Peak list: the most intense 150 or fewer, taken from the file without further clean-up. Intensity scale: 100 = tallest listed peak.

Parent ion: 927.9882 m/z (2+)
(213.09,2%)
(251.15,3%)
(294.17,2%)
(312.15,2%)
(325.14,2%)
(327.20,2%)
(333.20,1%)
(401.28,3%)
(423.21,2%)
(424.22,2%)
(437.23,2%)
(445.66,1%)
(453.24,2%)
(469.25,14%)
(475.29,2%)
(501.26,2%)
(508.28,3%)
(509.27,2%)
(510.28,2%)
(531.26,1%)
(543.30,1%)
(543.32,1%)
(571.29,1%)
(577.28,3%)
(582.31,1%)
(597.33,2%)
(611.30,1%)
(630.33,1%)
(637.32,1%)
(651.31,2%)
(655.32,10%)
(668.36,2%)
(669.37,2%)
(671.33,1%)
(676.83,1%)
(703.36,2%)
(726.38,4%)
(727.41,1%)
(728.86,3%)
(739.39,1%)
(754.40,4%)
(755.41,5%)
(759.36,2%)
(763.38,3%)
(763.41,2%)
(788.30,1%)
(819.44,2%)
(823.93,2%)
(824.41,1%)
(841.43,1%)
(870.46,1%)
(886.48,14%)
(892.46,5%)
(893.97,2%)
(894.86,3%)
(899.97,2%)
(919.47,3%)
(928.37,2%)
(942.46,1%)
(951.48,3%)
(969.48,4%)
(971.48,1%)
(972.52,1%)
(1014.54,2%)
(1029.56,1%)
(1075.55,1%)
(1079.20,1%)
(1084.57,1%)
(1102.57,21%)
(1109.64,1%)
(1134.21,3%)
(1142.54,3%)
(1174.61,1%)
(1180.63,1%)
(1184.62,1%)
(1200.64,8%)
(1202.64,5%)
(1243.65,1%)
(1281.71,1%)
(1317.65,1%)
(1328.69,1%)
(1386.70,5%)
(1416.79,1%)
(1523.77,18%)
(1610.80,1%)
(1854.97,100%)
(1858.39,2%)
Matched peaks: 577.28 y4 | 886.48 y7 | 1014.54 y8 | 1200.64 y10 | 1386.70 y11 | 1523.77 y12 | 892.46 y14++ | 469.25 b4 | 655.32 b5 | 754.40 b6 | 841.43 b7 | 969.48 b8 | 637.32 b5-H2O | 951.48 b8-H2O | 919.47 parent-NH3++ | 423.21 int HWV | 437.23 int IHW
ID: AFIHWVSQPLVC(+57.02)EIR
P(correct): 99%
Alternative assignments: none
Modifications: carbamidomethylation on C12; Formula: C86H131N23O21S; Error: +0.4 ppm; Explained intensity: 29%; Bonds covered: 8 of 14; Protein: Glutamine--tRNA ligase (Qars1, Q8BML9); Residues: 676-690; Precursor neutral mass: 1853.962 Da; Order not shown by the fragments: F2-I3, P9-V11, C12-R15

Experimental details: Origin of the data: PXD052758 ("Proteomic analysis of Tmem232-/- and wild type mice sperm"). The sample was obtained from Mus musculus. Sperm lysed in 8 M urea with protease inhibitors, sonicated, BCA-quantified, trypsin-digested, TMT-labelled; UPLC coupled to timsTOF Pro; MaxQuant search against UniProt mouse. Proteins were digested with trypsin. The experiment used timsTOF Pro as its mass spectrometer. Processing: isotope clusters collapsed and converted to charge 1; other peaks left as measured.